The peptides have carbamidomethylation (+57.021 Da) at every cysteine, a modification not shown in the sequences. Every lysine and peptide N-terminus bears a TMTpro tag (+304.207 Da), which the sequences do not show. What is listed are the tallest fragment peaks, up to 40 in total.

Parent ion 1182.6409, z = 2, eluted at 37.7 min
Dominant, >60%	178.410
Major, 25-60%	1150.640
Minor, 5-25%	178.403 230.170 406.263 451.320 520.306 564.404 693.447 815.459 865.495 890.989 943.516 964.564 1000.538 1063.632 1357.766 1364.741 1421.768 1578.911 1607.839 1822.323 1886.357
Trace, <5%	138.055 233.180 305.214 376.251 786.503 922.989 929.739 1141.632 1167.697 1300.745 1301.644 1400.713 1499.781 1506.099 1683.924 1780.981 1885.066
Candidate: TGGPPTQGPGM(+15.99)VVGDELK
Posterior probability: 65%
Other candidates: TGGPPTQGP(+15.99)GMVVGDELK 35%
Too few site-determining ions to place the modification firmly.
Observed mass: 2363.267 Da
Fragment assignments for the leading candidate: p-CH4SO++ (1150.64) | y1 (451.32) | b7 (943.52) | y5 (865.50) | b3 (520.31) | b8 (1000.54) | y3 (693.45) | y6 (964.56) | y11-CH4SO (1357.77) | y2 (564.40) | y11 (1421.77) | y10 (1364.74) | b6 (815.46) | y15-CH4SO++ (890.99) | b1 (406.26) | b15-CH4SO (1607.84) | y7 (1063.63) | y15++ (922.99) | cleaved tag (305.21) | y10-CH4SO (1300.75) | y15-CH4SO (1780.98) | y14-CH4SO (1683.92) | b11 (1301.64) | b13 (1499.78) | b12 (1400.71)

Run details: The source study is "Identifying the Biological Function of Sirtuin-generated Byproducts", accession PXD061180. The sample is from Homo sapiens. Proteolytic enzyme: trypsin. Fragmentation: HCD; instrument: Orbitrap Fusion Lumos.